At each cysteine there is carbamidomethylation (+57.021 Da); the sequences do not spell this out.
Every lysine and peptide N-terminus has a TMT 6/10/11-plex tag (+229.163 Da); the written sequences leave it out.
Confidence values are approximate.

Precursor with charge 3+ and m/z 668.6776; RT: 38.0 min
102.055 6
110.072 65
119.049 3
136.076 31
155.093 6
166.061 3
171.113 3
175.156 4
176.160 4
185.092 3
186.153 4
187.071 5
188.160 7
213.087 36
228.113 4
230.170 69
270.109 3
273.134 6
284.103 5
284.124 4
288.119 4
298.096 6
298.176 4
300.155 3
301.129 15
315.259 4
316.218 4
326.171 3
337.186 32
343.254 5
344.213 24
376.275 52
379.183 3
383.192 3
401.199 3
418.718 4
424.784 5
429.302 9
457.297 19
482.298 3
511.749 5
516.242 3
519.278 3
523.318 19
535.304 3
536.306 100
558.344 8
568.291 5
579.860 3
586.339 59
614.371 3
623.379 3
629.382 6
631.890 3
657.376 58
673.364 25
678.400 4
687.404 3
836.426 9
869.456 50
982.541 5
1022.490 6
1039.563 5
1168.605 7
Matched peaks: 376.28 = y1, 536.31 = y2, 673.36 = y3, 337.19 = y3++, 836.43 = y4, 418.72 = y4++, 1022.49 = y6, 511.75 = y6++, 568.29 = y7++, 344.21 = b1, 457.30 = b2, 586.34 = b3, 657.38 = b4, 869.46 = b6, 982.54 = b7, 1039.56 = b8, 1168.61 = b9, 519.28 = y2-NH3, 316.22 = a1, 429.30 = a2, 558.34 = a3, 629.38 = a4, 171.11 = int(IG), 185.09 = int(PD-CO), 187.07 = int(GE), 213.09 = int(PD), 273.13 = int(YH-CO), 284.12 = int(APD), 298.10 = int(HC), 300.16 = int(IGE), 301.13 = int(YH), 326.17 = int(PDI), 383.19 = int(PDIG), 102.06 = Imm-E, 110.07 = Imm-H, 136.08 = Imm-Y, 230.17 = cleaved tag
Top candidate: NLEAPDIGEYHCK - firm
Modified residues: only the fixed ones | Error: -3.9 ppm | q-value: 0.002 | Taxon: Mus musculus | Peptide ends: one end was not made by the enzyme | Stretches of unproven order: P5-D6

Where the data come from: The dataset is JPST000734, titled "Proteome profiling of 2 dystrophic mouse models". The sample was obtained from Mus musculus. Sample details: strain: C57BL/6 background; material: tibialis anterior muscle; health: mixed: healthy and Duchenne muscular dystrophy models; multiplexed genotypes: wild type, mdx, mdx52 (3 mice each); fraction: IEF fraction 58. Proteins were digested with trypsin. Fragmentation was carried out by HCD, with Q Exactive as the instrument.